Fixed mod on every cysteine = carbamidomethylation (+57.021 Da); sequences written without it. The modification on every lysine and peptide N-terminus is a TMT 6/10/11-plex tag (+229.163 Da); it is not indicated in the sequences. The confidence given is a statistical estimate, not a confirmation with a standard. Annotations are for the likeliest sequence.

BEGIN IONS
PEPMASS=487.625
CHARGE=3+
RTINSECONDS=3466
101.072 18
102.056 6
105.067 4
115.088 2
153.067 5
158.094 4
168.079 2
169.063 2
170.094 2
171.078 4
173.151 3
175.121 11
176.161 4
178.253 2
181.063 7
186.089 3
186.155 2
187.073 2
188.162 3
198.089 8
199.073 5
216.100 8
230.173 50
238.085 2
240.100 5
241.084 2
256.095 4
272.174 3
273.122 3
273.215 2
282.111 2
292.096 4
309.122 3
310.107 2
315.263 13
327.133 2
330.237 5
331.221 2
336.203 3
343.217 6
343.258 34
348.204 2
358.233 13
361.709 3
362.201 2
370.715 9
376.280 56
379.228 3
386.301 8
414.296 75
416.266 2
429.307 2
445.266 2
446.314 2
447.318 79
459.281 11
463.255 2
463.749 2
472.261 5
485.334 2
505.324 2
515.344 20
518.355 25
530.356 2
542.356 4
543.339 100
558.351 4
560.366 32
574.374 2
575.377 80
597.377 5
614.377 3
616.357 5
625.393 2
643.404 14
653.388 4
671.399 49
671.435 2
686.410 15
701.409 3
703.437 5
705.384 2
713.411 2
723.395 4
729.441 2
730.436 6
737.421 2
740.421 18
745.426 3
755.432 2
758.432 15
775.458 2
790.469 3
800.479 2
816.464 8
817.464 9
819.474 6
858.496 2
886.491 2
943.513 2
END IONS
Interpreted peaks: 376.280 y1, 447.318 y2, 518.355 y3, 575.377 y4, 703.437 y5, 790.469 y6, 343.258 b1, 414.296 b2, 543.339 b3, 671.399 b4, 758.432 b5, 886.491 b6, 943.513 b7, 429.307 y2-H2O, 558.351 y4-NH3, 686.410 y5-NH3, 653.388 b4-H2O, 740.421 b5-H2O, 315.263 a1, 386.301 a2, 515.344 a3, 643.404 a4, 730.436 a5, 858.496 a6, 158.094 int QG-CO, 186.089 int QG, 198.089 int QS-H2O, 216.100 int QS, 273.122 int SQG, 101.072 immonium Q, 102.056 immonium E, 230.173 whole tag
Match: LAEQSQGAAK [confident, 99%]
Mods: only the fixed ones
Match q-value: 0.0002
Precursor neutral mass: 1459.853 Da
Order not fixed by the main ion series: none

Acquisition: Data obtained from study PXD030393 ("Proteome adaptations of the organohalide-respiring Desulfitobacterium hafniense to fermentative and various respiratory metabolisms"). The sample was sourced from Desulfitobacterium hafniense DCB-2. Experimental condition: strain: DCB-2; material: cells; extract: OFF-Gel peptide fraction; fraction: 07. The peptides result from digestion with trypsin. Fragmentation was carried out by HCD, with Orbitrap Fusion Lumos as the instrument.